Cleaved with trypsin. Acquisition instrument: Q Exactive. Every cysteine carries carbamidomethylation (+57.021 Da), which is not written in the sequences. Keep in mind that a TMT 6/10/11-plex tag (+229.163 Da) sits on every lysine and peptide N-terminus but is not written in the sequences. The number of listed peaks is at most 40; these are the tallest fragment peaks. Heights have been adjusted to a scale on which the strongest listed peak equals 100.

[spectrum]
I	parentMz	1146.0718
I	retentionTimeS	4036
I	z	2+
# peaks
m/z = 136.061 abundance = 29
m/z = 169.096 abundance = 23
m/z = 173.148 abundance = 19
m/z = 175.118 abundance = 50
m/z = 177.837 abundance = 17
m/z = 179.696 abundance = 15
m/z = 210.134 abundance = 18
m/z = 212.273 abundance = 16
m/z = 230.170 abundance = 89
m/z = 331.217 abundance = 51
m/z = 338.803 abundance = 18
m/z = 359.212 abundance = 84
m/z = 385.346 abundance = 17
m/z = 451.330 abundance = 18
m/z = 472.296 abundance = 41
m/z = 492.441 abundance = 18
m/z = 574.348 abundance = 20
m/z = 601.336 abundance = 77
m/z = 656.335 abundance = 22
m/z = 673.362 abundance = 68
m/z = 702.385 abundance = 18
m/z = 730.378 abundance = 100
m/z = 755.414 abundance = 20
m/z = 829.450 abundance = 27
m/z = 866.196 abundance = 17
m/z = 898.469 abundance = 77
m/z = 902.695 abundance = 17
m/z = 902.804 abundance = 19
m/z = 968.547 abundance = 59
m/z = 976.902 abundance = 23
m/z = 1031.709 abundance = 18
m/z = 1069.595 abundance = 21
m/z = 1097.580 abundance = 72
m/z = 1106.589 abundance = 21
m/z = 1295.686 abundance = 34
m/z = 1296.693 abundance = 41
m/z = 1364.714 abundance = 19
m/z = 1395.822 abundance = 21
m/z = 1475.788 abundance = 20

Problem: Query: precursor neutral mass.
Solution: The neutral mass is 2290.129 Da, from (m/z − 1.00728) × 2.

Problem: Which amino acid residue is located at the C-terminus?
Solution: Arginine, R.

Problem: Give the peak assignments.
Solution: 175.118 -> y(1) +R, 673.362 -> y(6), 968.547 -> y(9) +PVV, 1069.595 -> y(10) +T, 1295.686 -> y(12) +PE, 359.212 -> b(1) +E, 472.296 -> b(2) +L, 601.336 -> b(3) +E, 730.378 -> b(4) +E, 829.450 -> b(5) +V, 656.335 -> y(6)-NH3, 1364.714 -> y(13)-H3PO4, 898.469 -> b(6)-H3PO4, 331.217 -> a(1), 702.385 -> a(4), 169.096 -> int(PA), 230.170 -> intact tag, 1296.693 -> y(12) iso1

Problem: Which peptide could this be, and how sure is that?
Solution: ELEEVS(ph)PETPVVPATTQR 99%

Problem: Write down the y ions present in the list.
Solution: y1, y6, y9, y10 and y12.

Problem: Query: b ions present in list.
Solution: b1, b2, b3, b4 and b5.

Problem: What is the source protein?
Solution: Plectin (PLEC, Q15149), residues 144 to 161.

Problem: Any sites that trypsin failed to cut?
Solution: None were missed.